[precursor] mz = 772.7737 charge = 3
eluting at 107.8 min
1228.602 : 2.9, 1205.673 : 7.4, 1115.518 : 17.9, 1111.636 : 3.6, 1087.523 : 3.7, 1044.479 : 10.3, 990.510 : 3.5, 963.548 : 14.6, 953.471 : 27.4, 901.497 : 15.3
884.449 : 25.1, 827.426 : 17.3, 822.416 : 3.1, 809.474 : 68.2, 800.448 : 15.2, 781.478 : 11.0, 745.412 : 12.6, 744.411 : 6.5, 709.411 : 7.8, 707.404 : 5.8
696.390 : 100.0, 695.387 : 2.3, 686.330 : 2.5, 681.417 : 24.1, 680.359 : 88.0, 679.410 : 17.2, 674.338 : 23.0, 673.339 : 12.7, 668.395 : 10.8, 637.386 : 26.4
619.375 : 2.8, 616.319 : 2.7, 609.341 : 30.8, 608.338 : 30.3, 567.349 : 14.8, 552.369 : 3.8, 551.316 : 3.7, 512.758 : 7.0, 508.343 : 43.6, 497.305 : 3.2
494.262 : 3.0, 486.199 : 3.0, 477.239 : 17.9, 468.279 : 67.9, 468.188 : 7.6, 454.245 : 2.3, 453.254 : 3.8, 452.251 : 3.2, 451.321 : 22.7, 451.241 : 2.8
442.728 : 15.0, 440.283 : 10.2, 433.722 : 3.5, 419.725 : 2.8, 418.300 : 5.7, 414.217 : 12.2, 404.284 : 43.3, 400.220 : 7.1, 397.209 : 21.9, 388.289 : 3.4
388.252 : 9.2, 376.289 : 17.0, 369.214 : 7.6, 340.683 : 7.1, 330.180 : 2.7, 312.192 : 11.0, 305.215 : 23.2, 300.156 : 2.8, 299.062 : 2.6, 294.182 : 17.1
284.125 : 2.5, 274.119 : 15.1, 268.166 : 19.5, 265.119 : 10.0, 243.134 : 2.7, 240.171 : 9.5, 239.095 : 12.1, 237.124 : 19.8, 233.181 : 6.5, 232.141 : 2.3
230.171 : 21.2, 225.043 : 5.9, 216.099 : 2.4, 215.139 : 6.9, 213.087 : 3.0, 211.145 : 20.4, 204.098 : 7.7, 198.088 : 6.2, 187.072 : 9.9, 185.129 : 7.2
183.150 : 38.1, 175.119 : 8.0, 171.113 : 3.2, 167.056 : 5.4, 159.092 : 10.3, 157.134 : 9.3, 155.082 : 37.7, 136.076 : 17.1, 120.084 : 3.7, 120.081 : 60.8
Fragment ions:
| m/z | ion |
|---|---|
| 451.32 | y1+ |
| 508.34 | y2+ |
| 637.39 | y3+ |
| 800.45 | y4+ |
| 901.50 | y5+ |
| 1111.64 | y7+ |
| 404.28 | b1+ |
| 567.35 | b2+ |
| 696.39 | b3+ |
| 809.47 | b4+ |
| 963.55 | b6+ |
| 1205.67 | b8+ |
| 619.38 | y3-H2O+ |
| 745.41 | y11-H2O++ |
| 376.29 | a1+ |
| 668.40 | a3+ |
| 781.48 | a4+ |
| 268.17 | internal-IPG |
| 294.18 | internal-PIT-H2O |
| 300.16 | internal-GLE |
| 312.19 | internal-PIT |
| 397.21 | internal-EIPG |
| 494.26 | internal-PGLEP |
| 136.08 | imm. Y |
| 305.22 | tag ion |
Interpretation: [TMTpro]-VYEIPGLEPITYEGK[TMTpro] (0.99)
Mods: a TMTpro tag on the N-terminus and a TMTpro tag on K15
Calculated mass: 2315.2910 Da
From protein: Large ribosomal subunit protein mL37 (Mrpl37, Q6AXT0)
Neutral mass: 2315.299 Da
Stretches of unproven order: P5-G6, L7-E8, P9-I10

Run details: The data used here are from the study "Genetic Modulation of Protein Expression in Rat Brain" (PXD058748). Sample species: Rattus norvegicus. Conditions of this sample: material: whole brain. Cleaved with trypsin. The measurements used Orbitrap Fusion as the mass spectrometer and HCD for fragmentation.